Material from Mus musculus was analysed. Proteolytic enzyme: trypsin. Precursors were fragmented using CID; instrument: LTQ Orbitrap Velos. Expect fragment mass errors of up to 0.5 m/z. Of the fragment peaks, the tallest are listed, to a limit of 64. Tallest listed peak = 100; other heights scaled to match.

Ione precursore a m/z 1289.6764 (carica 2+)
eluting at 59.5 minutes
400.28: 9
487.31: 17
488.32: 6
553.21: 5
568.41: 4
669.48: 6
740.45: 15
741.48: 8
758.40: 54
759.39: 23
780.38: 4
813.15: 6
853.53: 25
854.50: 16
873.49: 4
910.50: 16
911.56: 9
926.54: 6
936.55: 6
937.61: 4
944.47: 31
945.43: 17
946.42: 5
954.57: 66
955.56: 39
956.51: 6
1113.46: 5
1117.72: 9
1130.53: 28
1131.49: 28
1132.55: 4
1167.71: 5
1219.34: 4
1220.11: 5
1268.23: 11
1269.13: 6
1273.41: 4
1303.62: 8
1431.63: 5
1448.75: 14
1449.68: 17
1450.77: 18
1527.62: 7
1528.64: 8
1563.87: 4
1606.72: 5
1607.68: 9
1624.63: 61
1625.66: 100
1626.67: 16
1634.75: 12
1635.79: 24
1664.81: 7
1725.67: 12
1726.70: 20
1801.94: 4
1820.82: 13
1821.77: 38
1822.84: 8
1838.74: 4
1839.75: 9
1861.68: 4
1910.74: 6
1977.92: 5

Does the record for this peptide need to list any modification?
Reportable modification: yes; a TMT 6/10/11-plex tag on the N-terminus.

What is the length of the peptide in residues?
A total of 24 residues.

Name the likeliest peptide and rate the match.
1) (tmt)-VAPATALTPPQGDADADGVDVNVR	high

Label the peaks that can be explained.
m/z 400.28: b(2)
m/z 487.31: y(4)
m/z 488.32: y(4) isotope
m/z 568.41: b(4)
m/z 669.48: b(5)
m/z 740.45: b(6)
m/z 741.48: b(6) isotope
m/z 758.40: y(7)
m/z 759.39: y(7) isotope
m/z 813.15: y(16)++
m/z 853.53: b(7)
m/z 854.50: b(7) isotope
m/z 873.49: y(8)
m/z 936.55: b(8)-H2O
m/z 937.61: b(8)-H2O isotope
m/z 944.47: y(9)
m/z 945.43: y(9) isotope
m/z 954.57: b(8)
m/z 955.56: b(8) isotope
m/z 1113.46: y(11)-NH3
m/z 1130.53: y(11)
m/z 1431.63: b(13)-NH3
m/z 1448.75: b(13)
m/z 1527.62: y(15)
m/z 1528.64: y(15) isotope
m/z 1606.72: y(16)-H2O
m/z 1607.68: y(16)-NH3
m/z 1624.63: y(16)
m/z 1634.75: b(15)
m/z 1725.67: y(17)
m/z 1820.82: b(17) or y(18)-H2O
m/z 1821.77: y(18)-NH3
m/z 1822.84: y(18)-NH3 isotope
m/z 1838.74: y(18)

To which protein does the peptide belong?
Neurogenic locus notch homolog protein 3 (Notch3, Q61982), residues 1763 to 1786.

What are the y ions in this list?
y4, y7, y8, y9, y11, y15, y16, y17 and y18.

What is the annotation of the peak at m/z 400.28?
The peak at m/z 400.28 is assigned to b(2), which represents the first 2 residues (VA), charge 1+.